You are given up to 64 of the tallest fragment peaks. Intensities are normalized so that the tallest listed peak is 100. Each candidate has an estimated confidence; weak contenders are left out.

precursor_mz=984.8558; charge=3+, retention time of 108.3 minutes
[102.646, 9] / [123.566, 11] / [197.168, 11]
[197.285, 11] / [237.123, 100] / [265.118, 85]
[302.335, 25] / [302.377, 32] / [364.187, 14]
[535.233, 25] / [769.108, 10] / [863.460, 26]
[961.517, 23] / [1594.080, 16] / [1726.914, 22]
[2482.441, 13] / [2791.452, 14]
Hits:
  TYVPSVSEIIHPSSPGNLISLLINC(cam)NK [low, 60%]
Assignments: 237.123 (a2+), 265.118 (b2+), 364.187 (b3+), 535.233 (y4+), 961.517 (y8+), 1726.914 (y16+)

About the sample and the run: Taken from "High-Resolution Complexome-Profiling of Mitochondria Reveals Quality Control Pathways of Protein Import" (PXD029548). Taxon: Saccharomyces cerevisiae. Recorded for this sample: material: isolated mitochondria; extract: digitonin-solubilised protein complexes, blue native gel slice; fraction: gel slice 113. Peptides were generated by digestion with trypsin. Run on Orbitrap Exploris 480.